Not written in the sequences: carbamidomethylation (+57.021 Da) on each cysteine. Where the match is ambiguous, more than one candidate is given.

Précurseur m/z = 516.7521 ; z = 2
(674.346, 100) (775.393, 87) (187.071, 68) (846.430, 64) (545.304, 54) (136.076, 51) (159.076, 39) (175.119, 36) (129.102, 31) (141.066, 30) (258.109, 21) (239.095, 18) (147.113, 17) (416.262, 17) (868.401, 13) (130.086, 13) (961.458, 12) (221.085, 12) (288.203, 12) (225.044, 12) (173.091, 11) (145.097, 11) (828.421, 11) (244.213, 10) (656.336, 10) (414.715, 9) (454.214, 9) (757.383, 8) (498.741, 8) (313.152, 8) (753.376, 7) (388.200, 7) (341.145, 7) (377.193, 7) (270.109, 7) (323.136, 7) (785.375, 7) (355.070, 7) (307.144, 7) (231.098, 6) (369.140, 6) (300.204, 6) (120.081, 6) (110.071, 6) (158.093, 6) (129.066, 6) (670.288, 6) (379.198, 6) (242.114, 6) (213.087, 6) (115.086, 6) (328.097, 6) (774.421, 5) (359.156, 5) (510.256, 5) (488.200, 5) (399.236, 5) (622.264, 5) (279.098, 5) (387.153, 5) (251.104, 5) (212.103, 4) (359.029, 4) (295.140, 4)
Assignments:
- y1+ +R, 175.119
- y2+ +I, 288.203
- y3+ +Q, 416.262
- y4+ +E, 545.304
- y5+ +E, 674.346
- y6+ +T, 775.393
- y6++, 388.200
- y7+ +A, 846.430
- y8+ +D, 961.458
- b2+ +AD, 187.071
- b3+ +A, 258.109
- b4+ +T, 359.156
- b5+ +E, 488.200
- y1-NH3+, 158.093
- y3-NH3+, 399.236
- y5-H2O+, 656.336
- y6-H2O+, 757.383
- y6-H2O++, 379.198
- y7-H2O+, 828.421
- y7-H2O++, 414.715
- b4-H2O+, 341.145
- a2+, 159.076
- int AT-CO, 145.097
- int AT, 173.091
- int TE-H2O, 213.087
- int TE, 231.098
- int EEQ-H2O, 369.140
- int EEQ, 387.153
Proposed peptides:
  ADATEEQIR (confident, 99%)
Mods: none; Theoretical neutral mass: 1031.4884 Da; From protein: deoxyribose-phosphate aldolase (EHI_121800, C4M5C6)

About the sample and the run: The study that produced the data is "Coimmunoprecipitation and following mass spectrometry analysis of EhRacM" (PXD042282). Sample from Entamoeba histolytica HM-1:IMSS. Sample conditions: strain: HM-1:IMSS; material: trophozoites; genotype: empty vector (pEhEx-HA mock); treatment: DSP crosslinking; medium: BIS medium; extract: anti-HA co-immunoprecipitation eluate. Cleaved with trypsin. MS instrument: Orbitrap Fusion Lumos.